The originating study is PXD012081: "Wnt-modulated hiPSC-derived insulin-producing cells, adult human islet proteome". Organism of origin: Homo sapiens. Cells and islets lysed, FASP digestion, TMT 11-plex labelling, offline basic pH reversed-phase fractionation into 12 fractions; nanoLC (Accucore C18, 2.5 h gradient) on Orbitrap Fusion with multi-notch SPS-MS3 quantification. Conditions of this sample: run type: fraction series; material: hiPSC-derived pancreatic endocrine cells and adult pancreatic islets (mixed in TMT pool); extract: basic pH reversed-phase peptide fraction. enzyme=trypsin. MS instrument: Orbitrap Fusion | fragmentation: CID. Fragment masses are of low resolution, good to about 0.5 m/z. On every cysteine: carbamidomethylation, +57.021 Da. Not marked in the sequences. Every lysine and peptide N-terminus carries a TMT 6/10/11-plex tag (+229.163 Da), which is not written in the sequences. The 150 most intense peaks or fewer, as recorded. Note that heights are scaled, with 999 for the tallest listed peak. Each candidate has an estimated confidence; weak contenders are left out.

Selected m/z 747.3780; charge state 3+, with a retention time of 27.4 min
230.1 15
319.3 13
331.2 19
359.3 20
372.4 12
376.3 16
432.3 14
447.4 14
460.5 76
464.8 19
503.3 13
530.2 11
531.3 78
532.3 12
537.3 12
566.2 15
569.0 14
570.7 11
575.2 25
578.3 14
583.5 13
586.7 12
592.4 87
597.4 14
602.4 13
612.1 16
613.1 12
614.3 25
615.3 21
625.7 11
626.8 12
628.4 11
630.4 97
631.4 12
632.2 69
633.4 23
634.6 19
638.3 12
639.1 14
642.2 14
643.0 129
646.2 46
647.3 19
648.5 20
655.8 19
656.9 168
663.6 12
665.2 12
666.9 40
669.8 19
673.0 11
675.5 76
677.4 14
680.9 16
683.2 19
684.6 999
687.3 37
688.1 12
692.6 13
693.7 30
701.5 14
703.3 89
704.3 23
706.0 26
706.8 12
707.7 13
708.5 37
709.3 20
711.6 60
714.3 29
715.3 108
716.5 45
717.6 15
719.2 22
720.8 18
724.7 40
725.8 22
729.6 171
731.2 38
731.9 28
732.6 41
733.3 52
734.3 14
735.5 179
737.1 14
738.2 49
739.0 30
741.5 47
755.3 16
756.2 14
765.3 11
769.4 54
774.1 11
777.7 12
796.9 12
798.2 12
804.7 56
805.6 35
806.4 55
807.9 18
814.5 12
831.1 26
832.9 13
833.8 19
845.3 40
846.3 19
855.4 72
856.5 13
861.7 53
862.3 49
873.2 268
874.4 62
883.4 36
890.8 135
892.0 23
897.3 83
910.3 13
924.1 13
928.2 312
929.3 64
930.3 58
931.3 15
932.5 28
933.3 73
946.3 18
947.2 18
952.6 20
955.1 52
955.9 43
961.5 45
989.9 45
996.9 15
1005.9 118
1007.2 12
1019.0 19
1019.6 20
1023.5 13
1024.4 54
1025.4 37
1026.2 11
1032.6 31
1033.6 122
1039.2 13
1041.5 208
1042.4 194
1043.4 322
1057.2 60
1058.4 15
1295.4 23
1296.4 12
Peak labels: {"575.2": "y_7", "632.2": "y_8 +G", "703.3": "y_9 +A", "928.2": "y_12 +PGA", "684.6": "y_16^2", "890.8": "y_21^2", "531.3": "b_3 +TEA", "630.4": "b_4 +V", "687.3": "b_5 +G", "873.2": "b_7 +GE", "592.4": "b_10^2 +GPR", "656.9": "b_11^2 +E", "897.3": "b_18^2", "961.5": "b_20^2 +AG", "989.9": "b_21^2 +G", "1033.6": "b_22^2 +S", "614.3": "y_8-18", "532.3": "b_3+i", "631.4": "b_4+i", "633.4": "y_8+i", "688.1": "b_5+i", "704.3": "y_9+i", "874.4": "b_7+i", "929.3": "y_12+i"}
Candidate: TEAVGGEGPREPGAAGGAAGGSR (near certain)
PTMs: only the fixed ones | Chemical formula: C88[13C]4H151N30[15N]O34 | Matched intensity: 40% | Cleavages seen: 14 of 22 | From protein: Protein spire homolog 1 (SPIRE1, Q08AE8) | Residues whose order the peaks leave open: T1-E2, G6-E7, G8-R10, P12-A14, G17-A18, A19-G20